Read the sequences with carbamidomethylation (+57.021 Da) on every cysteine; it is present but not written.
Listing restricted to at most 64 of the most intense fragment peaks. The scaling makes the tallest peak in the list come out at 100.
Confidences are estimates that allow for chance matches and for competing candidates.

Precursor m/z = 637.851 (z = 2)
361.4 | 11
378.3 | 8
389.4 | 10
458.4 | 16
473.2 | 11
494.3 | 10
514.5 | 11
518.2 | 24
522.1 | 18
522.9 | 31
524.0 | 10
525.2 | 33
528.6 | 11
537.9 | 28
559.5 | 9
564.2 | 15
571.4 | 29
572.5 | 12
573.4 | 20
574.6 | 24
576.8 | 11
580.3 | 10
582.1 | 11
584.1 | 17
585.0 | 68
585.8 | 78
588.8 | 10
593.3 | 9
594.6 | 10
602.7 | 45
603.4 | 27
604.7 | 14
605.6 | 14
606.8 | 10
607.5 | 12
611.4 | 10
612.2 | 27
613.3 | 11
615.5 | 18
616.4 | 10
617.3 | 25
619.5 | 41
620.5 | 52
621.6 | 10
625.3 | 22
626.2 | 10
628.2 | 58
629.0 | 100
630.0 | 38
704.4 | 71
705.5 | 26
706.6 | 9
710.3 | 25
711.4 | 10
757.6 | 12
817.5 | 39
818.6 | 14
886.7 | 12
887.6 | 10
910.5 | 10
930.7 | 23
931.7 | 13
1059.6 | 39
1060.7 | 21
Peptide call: SKELLSVENQK, near certain, 99%
Modifications: none
Chemical formula: C54H95N15O20
Intensity explained: 33%
Backbone bonds with an ion: 8 of 10
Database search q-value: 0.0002
Organism: Mus musculus
Measured neutral mass: 1273.687 Da
Order not fixed by the main ion series: N9-K11
Matched peaks:
361.4 | 11 "n/a"
378.3 | 8 "n/a"
389.4 | 10 "y3+"
458.4 | 16 "b4+"
473.2 | 11 "n/a"
494.3 | 10 "n/a"
514.5 | 11 "n/a"
518.2 | 24 "y4+"
522.1 | 18 "n/a"
522.9 | 31 "n/a"
524.0 | 10 "n/a"
525.2 | 33 "n/a"
528.6 | 11 "n/a"
537.9 | 28 "n/a"
559.5 | 9 "n/a"
564.2 | 15 "n/a"
571.4 | 29 "b5+"
572.5 | 12 "b5+ isotope"
573.4 | 20 "n/a"
574.6 | 24 "n/a"
576.8 | 11 "n/a"
580.3 | 10 "n/a"
582.1 | 11 "n/a"
584.1 | 17 "n/a"
585.0 | 68 "n/a"
585.8 | 78 "n/a"
588.8 | 10 "n/a"
593.3 | 9 "n/a"
594.6 | 10 "y10++"
602.7 | 45 "n/a"
603.4 | 27 "n/a"
604.7 | 14 "n/a"
605.6 | 14 "n/a"
606.8 | 10 "n/a"
607.5 | 12 "n/a"
611.4 | 10 "n/a"
612.2 | 27 "n/a"
613.3 | 11 "n/a"
615.5 | 18 "n/a"
616.4 | 10 "n/a"
617.3 | 25 "y5+"
619.5 | 41 "n/a"
620.5 | 52 "n/a"
621.6 | 10 "n/a"
625.3 | 22 "n/a"
626.2 | 10 "n/a"
628.2 | 58 "n/a"
629.0 | 100 "precursor-H2O++"
630.0 | 38 "n/a"
704.4 | 71 "y6+"
705.5 | 26 "y6+ isotope"
706.6 | 9 "n/a"
710.3 | 25 "n/a"
711.4 | 10 "n/a"
757.6 | 12 "b7+"
817.5 | 39 "y7+"
818.6 | 14 "y7+ isotope"
886.7 | 12 "n/a"
887.6 | 10 "n/a"
910.5 | 10 "n/a"
930.7 | 23 "y8+"
931.7 | 13 "y8+ isotope"
1059.6 | 39 "y9+"
1060.7 | 21 "y9+ isotope"

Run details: The biological source of the sample is Mus musculus. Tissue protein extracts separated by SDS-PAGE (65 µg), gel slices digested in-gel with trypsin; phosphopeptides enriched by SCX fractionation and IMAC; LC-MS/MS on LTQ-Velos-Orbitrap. Experimental condition: run type: fraction series; material: brain; extract: whole proteome, in-gel tryptic digest; fraction: 3. The proteins were cleaved with trypsin. For these spectra the fragmentation method was CID. Expect fragment mass errors of up to 0.5 m/z.